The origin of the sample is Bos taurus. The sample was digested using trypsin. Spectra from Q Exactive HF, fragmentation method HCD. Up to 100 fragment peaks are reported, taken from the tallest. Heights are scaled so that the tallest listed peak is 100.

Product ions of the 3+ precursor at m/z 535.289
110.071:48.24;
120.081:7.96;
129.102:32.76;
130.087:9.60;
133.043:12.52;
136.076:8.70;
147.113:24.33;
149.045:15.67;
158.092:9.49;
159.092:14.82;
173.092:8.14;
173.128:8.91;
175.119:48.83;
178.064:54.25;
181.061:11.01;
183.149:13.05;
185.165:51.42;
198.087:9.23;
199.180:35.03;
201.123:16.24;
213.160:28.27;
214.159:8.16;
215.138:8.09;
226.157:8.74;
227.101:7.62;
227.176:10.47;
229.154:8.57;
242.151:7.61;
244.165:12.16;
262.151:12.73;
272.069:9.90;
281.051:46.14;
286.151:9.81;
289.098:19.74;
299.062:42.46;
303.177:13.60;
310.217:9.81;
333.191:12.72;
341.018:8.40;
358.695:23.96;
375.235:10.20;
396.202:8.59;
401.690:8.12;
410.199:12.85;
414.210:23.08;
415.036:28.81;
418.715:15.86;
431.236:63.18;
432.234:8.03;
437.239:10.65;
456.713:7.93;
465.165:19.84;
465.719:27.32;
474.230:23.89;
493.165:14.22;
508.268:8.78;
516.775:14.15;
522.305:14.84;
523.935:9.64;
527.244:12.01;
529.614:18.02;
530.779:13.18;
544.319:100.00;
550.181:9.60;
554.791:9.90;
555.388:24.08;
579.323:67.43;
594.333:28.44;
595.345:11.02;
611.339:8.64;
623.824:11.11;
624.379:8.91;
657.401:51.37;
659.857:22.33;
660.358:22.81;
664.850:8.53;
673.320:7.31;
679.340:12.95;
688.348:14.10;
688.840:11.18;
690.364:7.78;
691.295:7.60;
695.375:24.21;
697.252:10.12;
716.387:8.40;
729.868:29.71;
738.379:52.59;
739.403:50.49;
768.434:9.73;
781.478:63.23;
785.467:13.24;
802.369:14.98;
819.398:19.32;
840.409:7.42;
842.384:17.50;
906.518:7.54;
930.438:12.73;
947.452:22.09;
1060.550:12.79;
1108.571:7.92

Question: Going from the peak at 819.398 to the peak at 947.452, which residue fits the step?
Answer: For a gap of 128.054, the match is glutamine (Q), with residue mass 128.059.

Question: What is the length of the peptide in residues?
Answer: 12 residues in total.

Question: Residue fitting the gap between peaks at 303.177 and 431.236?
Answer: Peak-to-peak difference 128.059; matches glutamine (Q), residue mass 128.059.

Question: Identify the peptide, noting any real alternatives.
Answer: KFREEEQLLQQR
Assignment confidence: 99%

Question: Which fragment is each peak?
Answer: 120.081 [imm. F], 158.092 [y1-17], 175.119 [y1], 286.151 [y2-17], 303.177 [y2], 401.690 [b6-17^2], 410.199 [b6^2], 414.210 [y3-17], 431.236 [y3], 465.719 [b7-17^2], 474.230 [b7^2], 529.614 [prec-17^3], 530.779 [b8^2], 544.319 [y4], 657.401 [y5], 664.850 [y10^2], 673.320 [b5-17], 690.364 [b5], 729.868 [y11-17^2], 738.379 [y11^2], 768.434 [y6-17], 785.467 [y6], 802.369 [b6-17], 819.398 [b6], 930.438 [b7-17], 947.452 [b7], 1060.550 [b8]

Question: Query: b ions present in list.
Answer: b5, b6, b7 and b8.

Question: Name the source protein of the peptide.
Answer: Trichohyalin (TCHH, A0A3Q1LZM5), residues 1007 to 1018.

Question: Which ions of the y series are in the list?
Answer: y1, y2, y3, y4, y5, y6, y10 and y11.